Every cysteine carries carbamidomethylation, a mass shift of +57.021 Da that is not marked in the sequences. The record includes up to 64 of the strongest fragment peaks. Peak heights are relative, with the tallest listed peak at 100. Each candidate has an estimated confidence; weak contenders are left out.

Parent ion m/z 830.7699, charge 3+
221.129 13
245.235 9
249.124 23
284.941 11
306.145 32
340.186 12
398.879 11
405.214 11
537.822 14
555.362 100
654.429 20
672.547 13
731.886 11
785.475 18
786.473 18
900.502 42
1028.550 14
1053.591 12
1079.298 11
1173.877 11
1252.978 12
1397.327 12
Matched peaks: 221.13 [a2] | 249.12 [b2] | 306.15 [b3] | 340.19 [int(PLE)] | 405.21 [b4] | 555.36 [y5] | 654.43 [y6] | 785.48 [y7] | 786.47 [y7 iso1] | 900.50 [y8] | 1028.55 [y9]
Best hit: TFGVPLESLIEFEQDMVPAIVR, probability 90%
Modified residues: none; Molecular formula: C114H180N26O34S; Calculated monoisotopic mass: 2489.2876 Da; Mass error: +0.1 ppm; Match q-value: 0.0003; Source protein: RHO GTPase-activating protein RGD1 (RGD1, P38339); Residues: 469-490; Protein's organism: Saccharomyces cerevisiae; Neutral mass: 2489.288 Da; Order not fixed by the main ion series: T1-F2, P5-E13, P18-R22

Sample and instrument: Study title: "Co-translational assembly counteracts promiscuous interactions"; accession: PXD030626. The material is from Saccharomyces cerevisiae. Experimental condition: material: affinity pull-down eluate. Peptides were generated by digestion with trypsin. Acquisition was done on Orbitrap Fusion Lumos. The peak lists were processed by MaxQuant, which moves fragments of known charge to their 1+ m/z.